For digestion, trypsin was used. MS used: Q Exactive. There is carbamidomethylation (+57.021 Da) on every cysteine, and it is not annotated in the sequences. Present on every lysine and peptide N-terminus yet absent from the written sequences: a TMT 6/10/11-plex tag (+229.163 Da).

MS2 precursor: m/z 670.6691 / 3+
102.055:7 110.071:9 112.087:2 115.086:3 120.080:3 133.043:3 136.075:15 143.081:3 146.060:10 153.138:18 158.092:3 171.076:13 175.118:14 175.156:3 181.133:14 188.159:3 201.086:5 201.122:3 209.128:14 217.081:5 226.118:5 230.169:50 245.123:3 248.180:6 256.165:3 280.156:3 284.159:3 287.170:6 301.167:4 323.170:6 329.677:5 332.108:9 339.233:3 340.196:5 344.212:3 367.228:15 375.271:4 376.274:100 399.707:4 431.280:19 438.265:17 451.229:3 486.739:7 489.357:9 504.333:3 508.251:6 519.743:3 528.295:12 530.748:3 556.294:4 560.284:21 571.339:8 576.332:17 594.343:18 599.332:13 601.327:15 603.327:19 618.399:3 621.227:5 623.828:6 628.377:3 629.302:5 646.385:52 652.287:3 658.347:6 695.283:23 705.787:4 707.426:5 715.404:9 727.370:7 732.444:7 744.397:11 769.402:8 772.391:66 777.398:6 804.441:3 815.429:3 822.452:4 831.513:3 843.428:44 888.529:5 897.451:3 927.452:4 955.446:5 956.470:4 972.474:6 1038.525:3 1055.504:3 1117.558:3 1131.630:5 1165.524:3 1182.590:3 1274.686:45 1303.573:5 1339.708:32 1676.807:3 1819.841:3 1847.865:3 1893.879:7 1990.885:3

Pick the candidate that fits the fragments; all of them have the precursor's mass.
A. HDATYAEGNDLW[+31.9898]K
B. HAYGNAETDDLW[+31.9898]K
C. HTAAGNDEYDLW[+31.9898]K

B = HAYGNAETDDLW[+31.9898]K.

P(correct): 0.90
Fragment ions: y1 (376.274), b5 (772.391), intact tag (230.169), b6 (843.428), y2 (594.343), b2 (438.265), y2-18 (576.332), imm. Y (136.075), b1 (367.228), b3 (601.327), a5 (744.397), imm. H (110.071), int. TDD (332.108), imm. E (102.055), b7^2+ (486.739), b7 (972.474), b4 (658.347), b4^2+ (329.677), b7-17 (955.446), b10 (1303.573), y3 (707.426), b3^2+ (301.167), y4 (822.452), b8-18 (1055.504), a1 (339.233), a6 (815.429), b10^2+ (652.287), y6 (1038.525), y4-18 (804.441)